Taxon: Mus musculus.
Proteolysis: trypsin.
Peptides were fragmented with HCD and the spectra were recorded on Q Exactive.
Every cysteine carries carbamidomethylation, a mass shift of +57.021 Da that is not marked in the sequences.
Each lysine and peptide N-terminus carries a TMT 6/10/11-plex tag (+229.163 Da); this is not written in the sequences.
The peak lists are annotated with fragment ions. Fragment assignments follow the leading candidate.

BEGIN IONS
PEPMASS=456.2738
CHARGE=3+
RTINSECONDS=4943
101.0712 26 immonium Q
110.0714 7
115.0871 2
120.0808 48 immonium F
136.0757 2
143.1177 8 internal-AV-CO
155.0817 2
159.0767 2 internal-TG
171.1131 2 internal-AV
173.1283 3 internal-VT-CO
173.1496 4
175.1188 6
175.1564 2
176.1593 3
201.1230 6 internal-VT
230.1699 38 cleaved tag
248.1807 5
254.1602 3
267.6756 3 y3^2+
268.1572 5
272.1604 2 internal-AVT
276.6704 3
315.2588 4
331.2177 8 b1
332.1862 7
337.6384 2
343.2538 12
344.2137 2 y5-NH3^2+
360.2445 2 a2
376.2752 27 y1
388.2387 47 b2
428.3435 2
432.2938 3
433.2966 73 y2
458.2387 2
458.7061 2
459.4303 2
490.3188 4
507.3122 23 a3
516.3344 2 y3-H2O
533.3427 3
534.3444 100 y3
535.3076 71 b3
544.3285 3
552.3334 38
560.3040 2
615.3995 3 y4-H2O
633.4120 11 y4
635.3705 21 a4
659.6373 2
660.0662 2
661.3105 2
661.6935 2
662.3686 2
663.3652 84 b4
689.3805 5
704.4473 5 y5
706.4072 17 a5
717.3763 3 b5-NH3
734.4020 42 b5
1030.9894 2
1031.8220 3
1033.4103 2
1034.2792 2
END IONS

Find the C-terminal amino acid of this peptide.
Residue: lysine (K).

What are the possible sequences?
1) TGFQAVTGK: 0.99

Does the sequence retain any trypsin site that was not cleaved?
Count: 0.

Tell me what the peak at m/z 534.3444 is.
The peak at m/z 534.3444 is y3: the last 3 residues (TGK), charge 1+.

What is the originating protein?
Eukaryotic translation initiation factor 2 subunit 2 (Eif2s2, Q99L45), residues 314 to 322.